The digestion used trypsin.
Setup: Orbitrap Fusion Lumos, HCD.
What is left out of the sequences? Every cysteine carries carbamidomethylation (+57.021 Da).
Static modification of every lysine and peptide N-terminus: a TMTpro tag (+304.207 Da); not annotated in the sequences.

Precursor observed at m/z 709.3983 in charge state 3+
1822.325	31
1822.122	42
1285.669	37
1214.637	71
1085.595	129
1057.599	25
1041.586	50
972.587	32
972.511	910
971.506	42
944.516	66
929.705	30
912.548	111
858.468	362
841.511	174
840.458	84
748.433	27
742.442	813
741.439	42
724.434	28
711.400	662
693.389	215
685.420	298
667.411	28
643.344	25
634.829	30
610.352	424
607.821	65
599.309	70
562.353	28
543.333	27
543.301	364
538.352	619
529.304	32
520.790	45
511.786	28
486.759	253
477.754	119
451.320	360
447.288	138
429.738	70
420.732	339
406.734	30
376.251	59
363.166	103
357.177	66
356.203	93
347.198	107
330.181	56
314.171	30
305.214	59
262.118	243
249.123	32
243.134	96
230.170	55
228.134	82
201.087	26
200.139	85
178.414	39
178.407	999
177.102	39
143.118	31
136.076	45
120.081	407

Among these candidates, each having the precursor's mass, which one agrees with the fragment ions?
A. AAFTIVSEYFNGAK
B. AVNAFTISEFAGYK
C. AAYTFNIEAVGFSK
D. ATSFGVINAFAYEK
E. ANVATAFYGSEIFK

Select C (AAYTFNIEAVGFSK). b and y ions matched: 4 for A, 3 for B, 17 for C, 3 for D and 2 for E.

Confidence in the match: 0.99
Identified fragments:
ion	m/z
b6	972.511
y4	742.442
b4	711.400
y2	538.352
b3	610.352
F immonium	120.081
b5	858.468
y1	451.320
y3	685.420
int(FN)	262.118
b4-H2O	693.389
y5	841.511
b2	447.288
b7	1085.595
y6	912.548
int(TFN)	363.166
int(IE)	243.134
int(NI-CO)	200.139
y12++	840.458
int(NI)	228.134
b8	1214.637
a6	944.516
int(NIE)	357.177
b1	376.251
intact tag	305.214
y7	1041.586
Y immonium	136.076
b9	1285.669
int(TF)	249.123
int(IEA)	314.171
y3-H2O	667.411
y4-H2O	724.434
int(EA)	201.087
a7	1057.599